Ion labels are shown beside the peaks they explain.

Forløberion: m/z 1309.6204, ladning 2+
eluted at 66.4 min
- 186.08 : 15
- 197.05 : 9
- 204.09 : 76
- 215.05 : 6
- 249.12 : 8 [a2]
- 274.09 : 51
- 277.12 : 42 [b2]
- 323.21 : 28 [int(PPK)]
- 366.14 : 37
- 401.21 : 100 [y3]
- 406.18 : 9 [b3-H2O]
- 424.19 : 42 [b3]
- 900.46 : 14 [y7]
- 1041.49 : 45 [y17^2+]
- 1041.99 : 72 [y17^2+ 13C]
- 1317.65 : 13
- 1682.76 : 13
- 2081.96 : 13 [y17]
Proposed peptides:
#1 EFFLPPKGWEWEGDWVVDPER (confidence 90%)
Modified residues: none
Bond coverage: 5 of 20
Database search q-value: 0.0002
From protein: Myoferlin (Myof, Q69ZN7)
Position in protein: 884-904
Taxon: Mus musculus
Neutral mass: 2617.226 Da
Residues the ladder does not order: E1-F2, P5-D14, W15-D18, P19-R21

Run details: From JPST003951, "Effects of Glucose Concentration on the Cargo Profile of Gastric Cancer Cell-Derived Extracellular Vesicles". The sample is from Mus musculus. Experimental condition: strain: GAN-KP gastric cancer cells; material: extracellular vesicles from conditioned medium. Digestion protease: trypsin. These spectra were measured on Q Exactive.